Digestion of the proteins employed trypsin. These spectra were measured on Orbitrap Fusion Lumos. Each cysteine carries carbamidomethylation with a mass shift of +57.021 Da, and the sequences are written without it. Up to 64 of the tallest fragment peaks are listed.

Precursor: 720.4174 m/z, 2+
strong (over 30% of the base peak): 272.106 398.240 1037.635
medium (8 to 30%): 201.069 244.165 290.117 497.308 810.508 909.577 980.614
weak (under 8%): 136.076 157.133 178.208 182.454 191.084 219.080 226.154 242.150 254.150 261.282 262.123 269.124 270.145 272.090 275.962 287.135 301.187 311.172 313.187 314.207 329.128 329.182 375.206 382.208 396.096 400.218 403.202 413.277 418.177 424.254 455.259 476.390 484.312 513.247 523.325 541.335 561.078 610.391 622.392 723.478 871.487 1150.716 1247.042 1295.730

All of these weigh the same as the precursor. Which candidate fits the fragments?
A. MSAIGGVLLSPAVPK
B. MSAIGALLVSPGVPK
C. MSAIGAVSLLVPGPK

C

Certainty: 99%
Assignments: 244.165 = y2 | 301.187 = y3 | 398.240 = y4 | 497.308 = y5 | 610.391 = y6 | 723.478 = y7 | 810.508 = y8 | 909.577 = y9 | 980.614 = y10 | 1037.635 = y11 | 1150.716 = y12 | 219.080 = b2 | 290.117 = b3 | 403.202 = b4 | 226.154 = y2-H2O | 201.069 = b2-H2O | 272.106 = b3-H2O | 513.247 = b6-H2O | 191.084 = a2 | 262.123 = a3 | 375.206 = a4 | 242.150 = internal AIG | 254.150 = internal VPG | 313.187 = internal AIGA | 314.207 = internal SLL | 329.182 = internal SAIG | 413.277 = internal VSLL